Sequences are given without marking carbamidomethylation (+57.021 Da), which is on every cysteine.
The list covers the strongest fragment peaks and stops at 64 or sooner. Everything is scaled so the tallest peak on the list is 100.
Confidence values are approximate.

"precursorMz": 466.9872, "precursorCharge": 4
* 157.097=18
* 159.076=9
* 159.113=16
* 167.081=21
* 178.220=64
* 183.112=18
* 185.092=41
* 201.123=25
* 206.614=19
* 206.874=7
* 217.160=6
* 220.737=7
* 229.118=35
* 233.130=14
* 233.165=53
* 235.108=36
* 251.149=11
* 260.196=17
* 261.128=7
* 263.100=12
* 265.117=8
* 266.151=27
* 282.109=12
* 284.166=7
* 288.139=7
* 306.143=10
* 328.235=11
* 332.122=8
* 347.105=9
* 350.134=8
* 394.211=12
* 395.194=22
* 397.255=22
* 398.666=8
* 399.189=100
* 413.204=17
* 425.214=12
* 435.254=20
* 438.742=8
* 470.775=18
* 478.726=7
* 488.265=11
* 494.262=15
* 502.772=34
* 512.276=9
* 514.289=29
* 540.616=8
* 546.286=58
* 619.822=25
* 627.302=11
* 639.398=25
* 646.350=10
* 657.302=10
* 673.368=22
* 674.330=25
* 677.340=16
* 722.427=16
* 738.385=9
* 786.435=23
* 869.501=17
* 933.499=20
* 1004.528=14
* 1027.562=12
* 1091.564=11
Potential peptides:
1) LDPSVDFSAFM[+15.9949]K[+114.0429]HLK | 99%
Modified residues: oxidation on M11 and a diglycine remnant of ubiquitin on K12 | Formula: C84H129N21O25S | Calculated monoisotopic mass: 1863.9189 Da | Error: +0.4 ppm | Bond coverage: 11 of 14 | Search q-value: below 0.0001 | Source protein: E3 ubiquitin-protein ligase RNF213 (RNF213, Q63HN8) | Position in protein: 1479-1493 | Taxon: Homo sapiens | Stretches of unproven order: L1-D2, P3-S4, L14-K15
Explained peaks: int(DPSV) at 399.189; y8²⁺ at 546.286; b2 at 229.118; y7²⁺ at 502.772; y8-CH4SO²⁺ at 514.289; a2 at 201.123; y4 at 639.398; y9²⁺ at 619.822; y5 at 786.435; y3 at 397.255; b4-H2O at 395.194; y6 at 933.499; y7-CH4SO²⁺ at 470.775; y6-CH4SO at 869.501; y2 at 260.196; b4 at 413.204; y10²⁺ at 677.340; y5-CH4SO at 722.427; b5-H2O at 494.262; y7 at 1004.528; y8 at 1091.564; b6 at 627.302; int(FSA) at 306.143; b5 at 512.276; int(DFS) at 350.134; int(DFS-H2O) at 332.122

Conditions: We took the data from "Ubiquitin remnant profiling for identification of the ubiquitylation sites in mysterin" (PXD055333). The sample originates from Homo sapiens. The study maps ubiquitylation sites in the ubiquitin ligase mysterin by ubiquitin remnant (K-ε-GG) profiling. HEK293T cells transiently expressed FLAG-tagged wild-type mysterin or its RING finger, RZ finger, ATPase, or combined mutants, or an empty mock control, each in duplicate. Sample conditions: strain: HEK293T; material: cells; genotype: mysterin ATPase mutant (K2426A/K2775A) overexpression; extract: K-ε-GG ubiquitin remnant peptide enrichment. The protease here was trypsin. Instrument: Orbitrap Fusion Lumos (fragmentation by HCD).